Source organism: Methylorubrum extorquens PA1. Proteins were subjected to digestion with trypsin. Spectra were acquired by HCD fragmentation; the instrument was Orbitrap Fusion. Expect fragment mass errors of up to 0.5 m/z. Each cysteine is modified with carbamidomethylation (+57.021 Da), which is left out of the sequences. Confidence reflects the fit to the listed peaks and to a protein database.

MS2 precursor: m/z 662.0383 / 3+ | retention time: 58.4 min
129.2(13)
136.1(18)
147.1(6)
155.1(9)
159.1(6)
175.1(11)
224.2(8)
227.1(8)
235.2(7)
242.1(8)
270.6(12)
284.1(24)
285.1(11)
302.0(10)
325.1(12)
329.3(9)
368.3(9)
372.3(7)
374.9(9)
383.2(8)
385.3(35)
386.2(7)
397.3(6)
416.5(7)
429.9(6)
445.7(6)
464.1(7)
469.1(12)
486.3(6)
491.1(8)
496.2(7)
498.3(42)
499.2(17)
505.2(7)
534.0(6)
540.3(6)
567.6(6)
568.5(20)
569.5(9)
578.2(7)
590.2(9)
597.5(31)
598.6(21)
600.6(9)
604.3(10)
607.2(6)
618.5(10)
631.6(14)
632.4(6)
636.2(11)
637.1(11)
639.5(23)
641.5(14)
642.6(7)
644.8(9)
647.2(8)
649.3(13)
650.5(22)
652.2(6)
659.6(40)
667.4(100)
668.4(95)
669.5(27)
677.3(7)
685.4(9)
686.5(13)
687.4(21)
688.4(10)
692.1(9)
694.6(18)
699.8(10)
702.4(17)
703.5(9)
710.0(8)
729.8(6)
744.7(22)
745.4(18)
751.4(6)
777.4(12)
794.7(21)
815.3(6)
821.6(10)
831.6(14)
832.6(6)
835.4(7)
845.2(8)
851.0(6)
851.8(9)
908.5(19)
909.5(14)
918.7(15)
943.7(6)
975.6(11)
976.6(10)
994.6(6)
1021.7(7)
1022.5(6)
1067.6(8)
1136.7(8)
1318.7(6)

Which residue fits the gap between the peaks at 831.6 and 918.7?
The difference is 87.1, which corresponds to serine (S), residue mass 87.0.

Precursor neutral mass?
1983.093 Da, found by subtracting 1.00728 from the m/z and multiplying the difference by 3.

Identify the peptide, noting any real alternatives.
SRQPVVPGSTGSYAVLPLR - 99%

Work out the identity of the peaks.
136.1  immonium Y
175.1  y(1)
227.1  b(2)-NH3
235.2  b(4) 2+
372.3  b(3)
385.3  y(3)
386.2  y(3) iso1
445.7  b(9)-H2O 2+
469.1  b(4)
496.2  b(10)-H2O 2+
498.3  y(4)
499.2  y(4) iso1
534.0  b(11) 2+
540.3  a(5)
568.5  b(12)-H2O 2+ or b(5)
597.5  y(5)
659.6  y(13) 2+
667.4  b(6)
668.4  y(6)
669.5  y(6) iso1
685.4  b(14)-H2O 2+
694.6  b(14) 2+
821.6  b(8)
831.6  y(7)
832.6  y(7) iso1
908.5  b(9)
909.5  b(9) iso1
918.7  y(8)
975.6  y(9)